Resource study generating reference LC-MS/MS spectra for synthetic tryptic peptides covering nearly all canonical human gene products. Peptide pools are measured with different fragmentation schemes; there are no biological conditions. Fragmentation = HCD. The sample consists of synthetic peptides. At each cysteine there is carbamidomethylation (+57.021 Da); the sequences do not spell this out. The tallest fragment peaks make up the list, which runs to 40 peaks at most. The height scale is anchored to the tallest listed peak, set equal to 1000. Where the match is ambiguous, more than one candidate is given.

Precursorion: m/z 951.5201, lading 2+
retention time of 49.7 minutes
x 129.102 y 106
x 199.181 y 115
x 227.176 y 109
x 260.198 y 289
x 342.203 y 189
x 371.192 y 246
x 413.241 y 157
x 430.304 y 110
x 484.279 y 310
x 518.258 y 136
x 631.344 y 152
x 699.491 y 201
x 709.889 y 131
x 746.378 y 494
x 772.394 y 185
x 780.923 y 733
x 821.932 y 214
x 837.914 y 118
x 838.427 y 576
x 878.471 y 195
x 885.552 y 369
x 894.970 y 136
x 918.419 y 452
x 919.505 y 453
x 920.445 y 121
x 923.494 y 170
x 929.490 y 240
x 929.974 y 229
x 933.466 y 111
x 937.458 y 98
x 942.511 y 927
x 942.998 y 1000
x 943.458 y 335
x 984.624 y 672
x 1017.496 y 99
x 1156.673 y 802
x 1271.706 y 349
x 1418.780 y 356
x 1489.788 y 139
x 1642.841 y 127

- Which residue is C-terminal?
  K, lysine.

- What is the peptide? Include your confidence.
  LLDAAFDGDVGEIRAVLK
P(correct): 0.99

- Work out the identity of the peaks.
  260.198 y2
430.304 y4
699.491 y6
885.552 y8
984.624 y9
1156.673 y11
1271.706 y12
1418.780 y13
709.889 y13 2+
1489.788 y14
780.923 y15 2+
838.427 y16 2+
894.970 y17 2+
227.176 b2
342.203 b3
413.241 b4
484.279 b5
631.344 b6
746.378 b7
918.419 b9
1017.496 b10
772.394 b15 2+
1642.841 b16
821.932 b16 2+
878.471 b17 2+
129.102 y1-H2O
199.181 a2
942.511 p-H2O 2+
942.998 p-NH3 2+
371.192 internal LDAA